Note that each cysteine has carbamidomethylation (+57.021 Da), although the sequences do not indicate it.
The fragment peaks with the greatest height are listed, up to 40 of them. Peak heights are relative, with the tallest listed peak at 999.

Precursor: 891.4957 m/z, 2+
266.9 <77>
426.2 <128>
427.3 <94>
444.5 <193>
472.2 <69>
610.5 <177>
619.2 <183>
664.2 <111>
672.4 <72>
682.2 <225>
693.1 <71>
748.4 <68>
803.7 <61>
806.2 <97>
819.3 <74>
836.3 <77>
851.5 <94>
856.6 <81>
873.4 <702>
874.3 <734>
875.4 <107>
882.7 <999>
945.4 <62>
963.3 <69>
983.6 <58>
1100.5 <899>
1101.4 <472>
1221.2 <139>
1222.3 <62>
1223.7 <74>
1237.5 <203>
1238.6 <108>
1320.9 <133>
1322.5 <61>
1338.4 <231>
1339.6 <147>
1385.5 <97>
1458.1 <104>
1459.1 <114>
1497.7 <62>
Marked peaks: 672.4 y6, 819.3 y7, 1100.5 y10, 1237.5 y11, 619.2 y11(2+), 693.1 y12(2+), 1497.7 y13, 806.2 y14(2+), 682.2 b5, 963.3 b8, 426.2 y4-H2O, 266.9 b2-H2O, 664.2 b5-H2O, 945.4 b8-H2O, 882.7 p-H2O(2+), 1101.4 y10+i, 1238.6 y11+i
First choice: [Acetyl]-ELLFHPALFEVPSLK
Confidence in the match: 80%
Competing matches: something unlisted (prob. 20%)

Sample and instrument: The sample analysed here came from Homo sapiens. Conditions of this sample: strain: MCF-7; material: cells; extract: immunoprecipitate, in-gel trypsin digest. Protein digestion was performed with trypsin. Expect fragment mass errors of up to 0.5 m/z.